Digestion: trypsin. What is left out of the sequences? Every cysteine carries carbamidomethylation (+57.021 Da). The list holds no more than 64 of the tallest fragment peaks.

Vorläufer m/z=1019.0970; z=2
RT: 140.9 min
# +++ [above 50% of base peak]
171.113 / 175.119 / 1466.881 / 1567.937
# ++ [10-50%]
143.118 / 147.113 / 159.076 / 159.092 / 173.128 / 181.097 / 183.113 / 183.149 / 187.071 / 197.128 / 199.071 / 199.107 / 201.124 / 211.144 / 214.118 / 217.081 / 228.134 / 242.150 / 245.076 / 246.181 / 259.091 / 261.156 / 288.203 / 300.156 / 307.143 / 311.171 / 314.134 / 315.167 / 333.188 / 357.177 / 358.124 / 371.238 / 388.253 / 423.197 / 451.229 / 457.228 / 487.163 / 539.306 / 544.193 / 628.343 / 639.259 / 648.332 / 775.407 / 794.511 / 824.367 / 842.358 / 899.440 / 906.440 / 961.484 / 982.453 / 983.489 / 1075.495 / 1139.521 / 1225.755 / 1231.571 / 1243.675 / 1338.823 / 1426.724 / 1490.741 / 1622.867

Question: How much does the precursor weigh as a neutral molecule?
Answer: 2036.179 Da. Working: subtract the proton mass 1.00728 from the m/z, then multiply by 2.

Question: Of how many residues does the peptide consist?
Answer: 20 amino acid residues.

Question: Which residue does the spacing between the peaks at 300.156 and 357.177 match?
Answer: The two peaks differ by 57.021; this matches glycine (G), residue mass 57.021.

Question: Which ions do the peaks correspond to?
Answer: 147.113 = y1, 246.181 = y2, 388.253 = y4, 794.511 = y8, 1225.755 = y11, 1338.823 = y12, 1466.881 = y14, 1567.937 = y15, 171.113 = b2, 300.156 = b3, 357.177 = b4, 1243.675 = b12, 143.118 = a2, 242.150 = internal GAL

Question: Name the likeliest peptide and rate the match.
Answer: AVEGLTGALFQRPPLVAAVK
Confidence: firm, 99%

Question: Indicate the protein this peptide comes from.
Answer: PUA domain-containing protein (A0A5K4EFY9), residues 156 to 175; number of other genes with the same peptide: 1.